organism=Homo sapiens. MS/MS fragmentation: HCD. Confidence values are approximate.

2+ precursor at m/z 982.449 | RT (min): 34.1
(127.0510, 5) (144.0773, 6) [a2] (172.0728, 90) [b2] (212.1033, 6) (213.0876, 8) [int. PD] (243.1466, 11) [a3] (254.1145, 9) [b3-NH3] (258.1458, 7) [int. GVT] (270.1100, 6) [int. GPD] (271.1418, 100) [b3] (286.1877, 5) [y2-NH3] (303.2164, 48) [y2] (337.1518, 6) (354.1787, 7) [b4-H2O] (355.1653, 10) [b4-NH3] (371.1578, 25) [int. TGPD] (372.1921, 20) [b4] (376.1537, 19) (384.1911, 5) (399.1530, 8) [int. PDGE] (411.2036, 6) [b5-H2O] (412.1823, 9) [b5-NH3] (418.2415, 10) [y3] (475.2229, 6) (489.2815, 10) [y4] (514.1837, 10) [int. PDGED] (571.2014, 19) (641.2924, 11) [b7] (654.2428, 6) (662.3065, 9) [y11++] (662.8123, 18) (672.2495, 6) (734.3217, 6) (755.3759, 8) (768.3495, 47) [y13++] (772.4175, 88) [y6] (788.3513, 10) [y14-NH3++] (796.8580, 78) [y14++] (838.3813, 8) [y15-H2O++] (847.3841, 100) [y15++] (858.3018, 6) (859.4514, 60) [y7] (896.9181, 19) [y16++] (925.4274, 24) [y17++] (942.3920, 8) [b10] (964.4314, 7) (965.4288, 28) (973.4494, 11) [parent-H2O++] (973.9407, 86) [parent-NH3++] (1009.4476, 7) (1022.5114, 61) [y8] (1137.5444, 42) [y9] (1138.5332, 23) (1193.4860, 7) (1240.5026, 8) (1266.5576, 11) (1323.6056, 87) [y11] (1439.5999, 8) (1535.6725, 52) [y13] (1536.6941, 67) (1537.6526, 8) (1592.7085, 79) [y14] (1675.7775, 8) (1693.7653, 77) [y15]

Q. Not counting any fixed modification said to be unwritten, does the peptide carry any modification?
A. Modifications to report: none.

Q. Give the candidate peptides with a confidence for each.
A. NGVTGPDGEDYSPWADRK
ID confidence: 99%
Next best: none

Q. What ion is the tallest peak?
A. The peak at m/z 271.1418 is the ion b3, which here means the first 3 residues (NGV), charge 1+.

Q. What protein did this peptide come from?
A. BAR/IMD domain-containing adapter protein 2 (BAIAP2, Q9UQB8), residues 300 to 317.